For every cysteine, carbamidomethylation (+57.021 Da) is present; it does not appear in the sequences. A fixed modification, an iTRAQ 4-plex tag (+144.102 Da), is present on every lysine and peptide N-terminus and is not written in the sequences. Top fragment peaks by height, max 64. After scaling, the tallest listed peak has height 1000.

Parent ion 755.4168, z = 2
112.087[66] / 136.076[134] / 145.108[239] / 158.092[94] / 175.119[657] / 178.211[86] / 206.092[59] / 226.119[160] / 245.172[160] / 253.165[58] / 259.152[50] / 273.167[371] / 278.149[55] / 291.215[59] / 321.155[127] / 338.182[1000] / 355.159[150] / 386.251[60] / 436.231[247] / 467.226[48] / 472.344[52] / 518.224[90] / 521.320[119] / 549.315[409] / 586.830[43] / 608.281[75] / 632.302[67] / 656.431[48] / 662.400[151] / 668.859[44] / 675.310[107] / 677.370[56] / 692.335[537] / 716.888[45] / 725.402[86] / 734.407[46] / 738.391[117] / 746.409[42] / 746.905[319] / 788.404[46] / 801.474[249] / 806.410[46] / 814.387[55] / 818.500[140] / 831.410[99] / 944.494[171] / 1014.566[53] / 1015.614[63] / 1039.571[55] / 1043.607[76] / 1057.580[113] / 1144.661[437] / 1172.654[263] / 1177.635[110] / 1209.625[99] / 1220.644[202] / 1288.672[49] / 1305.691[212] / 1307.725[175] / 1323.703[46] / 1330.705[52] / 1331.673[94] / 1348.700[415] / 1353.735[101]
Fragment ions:
m/z 112.087: immonium R-NH3
m/z 136.076: immonium Y
m/z 145.108: cleaved tag
m/z 158.092: y1-NH3+
m/z 175.119: y1+
m/z 226.119: PQ internal
m/z 245.172: a1+
m/z 273.167: b1+
m/z 321.155: y2-NH3+
m/z 338.182: y2+
m/z 355.159: PQE internal
m/z 436.231: b2+
m/z 467.226: y3+
m/z 518.224: PQEY internal
m/z 521.320: a3+
m/z 549.315: b3+
m/z 586.830: b8++
m/z 662.400: b4+
m/z 675.310: y5-NH3+
m/z 692.335: y5+
m/z 746.409: precursor-H2O++
m/z 746.905: precursor-NH3++
m/z 801.474: b5-NH3+
m/z 818.500: b5+
m/z 831.410: y6-NH3+
m/z 944.494: y7-NH3+
m/z 1015.614: a7+
m/z 1043.607: b7+
m/z 1057.580: y8-NH3+
m/z 1144.661: a8+
m/z 1172.654: b8+
m/z 1220.644: y9-NH3+
Possible sequences:
  QYLLRPQEYR, probability 99%
Mods: only the fixed ones
Molecular formula: C66[13C]3H108N19[15N]O18
Mass error: -2.1 ppm
Matched intensity: 73%
Cleavages seen: 8 of 9
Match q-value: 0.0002
Protein: Gamma-crystallin C (Crygc, Q61597)
Location: 143-152

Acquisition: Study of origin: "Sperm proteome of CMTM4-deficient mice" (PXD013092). The sample under study is from Mus musculus. Sample details: material: sperm; itraq mix: Cmtm4 knockout and wild type. Digestion: trypsin. Analysis was carried out on Q Exactive.